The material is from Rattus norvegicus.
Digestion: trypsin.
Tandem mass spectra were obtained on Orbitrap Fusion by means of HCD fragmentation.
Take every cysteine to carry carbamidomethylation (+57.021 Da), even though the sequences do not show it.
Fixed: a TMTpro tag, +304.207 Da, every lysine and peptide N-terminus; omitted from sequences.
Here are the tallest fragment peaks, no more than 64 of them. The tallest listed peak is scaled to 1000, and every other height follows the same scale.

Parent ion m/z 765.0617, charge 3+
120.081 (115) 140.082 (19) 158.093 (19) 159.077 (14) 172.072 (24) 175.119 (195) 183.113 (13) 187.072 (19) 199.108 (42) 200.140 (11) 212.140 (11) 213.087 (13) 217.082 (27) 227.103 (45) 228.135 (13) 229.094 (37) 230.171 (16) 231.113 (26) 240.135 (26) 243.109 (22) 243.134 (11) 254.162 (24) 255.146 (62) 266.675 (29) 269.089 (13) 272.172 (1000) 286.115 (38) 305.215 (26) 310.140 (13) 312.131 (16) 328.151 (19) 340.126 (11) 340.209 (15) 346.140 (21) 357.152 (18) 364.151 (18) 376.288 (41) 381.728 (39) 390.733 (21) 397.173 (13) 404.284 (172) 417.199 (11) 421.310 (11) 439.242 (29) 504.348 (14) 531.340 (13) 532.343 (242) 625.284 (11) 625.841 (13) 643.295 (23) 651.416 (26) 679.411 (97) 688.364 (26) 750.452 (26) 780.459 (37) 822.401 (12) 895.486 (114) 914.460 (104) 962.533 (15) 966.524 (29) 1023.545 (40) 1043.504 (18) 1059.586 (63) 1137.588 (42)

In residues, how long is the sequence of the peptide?
Number of residues: 18.

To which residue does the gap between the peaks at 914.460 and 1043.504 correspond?
A gap of 129.044 fits glutamate (E), residue mass 129.043.

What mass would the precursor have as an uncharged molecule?
2292.163 Da, obtained as 3 × (m/z − 1.00728).

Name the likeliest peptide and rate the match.
VQFTDAGNLEPETSLDPR (almost certain)

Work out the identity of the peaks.
272.172 y2, 532.343 b2, 175.119 y1, 404.284 b1, 120.081 Imm-F, 895.486 b5, 914.460 y8, 679.411 b3, 255.146 y2-NH3, 227.103 int EP, 1137.588 b8, 199.108 int EP-CO, 376.288 a1, 1023.545 b7, 780.459 b4, 966.524 b6, 217.082 int TD, 688.364 y6, 305.215 intact tag, 651.416 a3, 172.072 int GN, 254.162 y2-H2O, 643.295 int PETSLD, 243.109 int AGN, 346.140 int FTD-H2O, 187.072 int DA, 158.093 y1-NH3, 328.151 int PET, 1043.504 y9, 364.151 int FTD, 159.077 int DA-CO, 504.348 a2, 310.140 int PET-H2O, 228.135 int NL, 213.087 int DP, 200.140 int NL-CO, 243.134 int LE, 417.199 int TSLD

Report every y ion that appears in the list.
y1, y2, y6, y8 and y9.